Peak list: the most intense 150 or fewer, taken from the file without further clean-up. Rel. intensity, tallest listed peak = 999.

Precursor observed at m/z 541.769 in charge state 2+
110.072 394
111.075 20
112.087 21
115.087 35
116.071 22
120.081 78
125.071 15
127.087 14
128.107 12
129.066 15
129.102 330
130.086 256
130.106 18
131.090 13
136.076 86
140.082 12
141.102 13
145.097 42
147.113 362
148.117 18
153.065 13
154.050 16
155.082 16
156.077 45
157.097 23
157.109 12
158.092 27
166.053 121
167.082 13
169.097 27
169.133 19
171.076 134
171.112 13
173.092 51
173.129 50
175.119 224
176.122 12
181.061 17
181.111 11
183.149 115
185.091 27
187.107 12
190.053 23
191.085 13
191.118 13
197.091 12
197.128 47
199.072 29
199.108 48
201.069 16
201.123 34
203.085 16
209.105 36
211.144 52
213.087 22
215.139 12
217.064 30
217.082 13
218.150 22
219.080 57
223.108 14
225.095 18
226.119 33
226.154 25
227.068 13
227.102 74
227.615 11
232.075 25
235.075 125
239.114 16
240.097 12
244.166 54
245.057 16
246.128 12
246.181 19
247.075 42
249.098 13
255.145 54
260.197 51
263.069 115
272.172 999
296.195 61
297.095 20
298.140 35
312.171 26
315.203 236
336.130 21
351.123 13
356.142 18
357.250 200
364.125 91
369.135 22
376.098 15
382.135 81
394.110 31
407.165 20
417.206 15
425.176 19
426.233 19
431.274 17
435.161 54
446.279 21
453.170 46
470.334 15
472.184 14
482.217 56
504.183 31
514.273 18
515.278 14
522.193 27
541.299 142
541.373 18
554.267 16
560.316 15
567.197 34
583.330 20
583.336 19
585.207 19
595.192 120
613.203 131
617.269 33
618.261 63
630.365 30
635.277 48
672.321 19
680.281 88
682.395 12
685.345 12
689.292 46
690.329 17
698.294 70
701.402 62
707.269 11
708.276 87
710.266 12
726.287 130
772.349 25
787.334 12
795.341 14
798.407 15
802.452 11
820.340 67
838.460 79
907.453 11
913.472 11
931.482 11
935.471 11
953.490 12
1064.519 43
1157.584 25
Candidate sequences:
1. EDHAC(+57.02)IPIK [99%]
Modifications: carbamidomethylation on C5 | Monoisotopic mass: 1081.5226 Da | Intensity explained: 36% | Bonds covered: 8 of 8 | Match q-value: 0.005 | Neutral mass: 1081.523 Da | Cleavage: one end was not made by the enzyme | Order taken from the database: none
Peak annotations: 110.072 [immonium H] | 111.075 [immonium H iso1] | 129.102 [y1-H2O] | 130.086 [y1-NH3] | 130.106 [y1-H2O iso1] | 131.090 [y1-NH3 iso1] | 147.113 [y1] | 148.117 [y1 iso1] | 217.082 [a2] | 227.068 [b2-H2O] | 260.197 [y2] | 357.250 [y3] | 364.125 [b3-H2O] | 369.135 [HAC(+57.02) internal] | 382.135 [b3] | 425.176 [a4] | 435.161 [b4-H2O] | 453.170 [b4] | 470.334 [y4] | 482.217 [HAC(+57.02)I internal] | 585.207 [a5] | 595.192 [b5-H2O] | 613.203 [b5] | 630.365 [y5] | 698.294 [a6] | 701.402 [y6] | 708.276 [b6-H2O] | 726.287 [b6] | 838.460 [y7] | 935.471 [y8-H2O] | 953.490 [y8]

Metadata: Species listed for the study: Spodoptera frugiperda and Trichoplusia ni. Conditions of this sample: strain: Sf21; material: cells; extract: tryptic peptides, high pH reversed-phase prefractionated; method: MaxQuant Andromeda peak list, HCD FTMS. The proteins underwent trypsin digestion. The software merged each recognised isotope cluster into one peak at charge 1.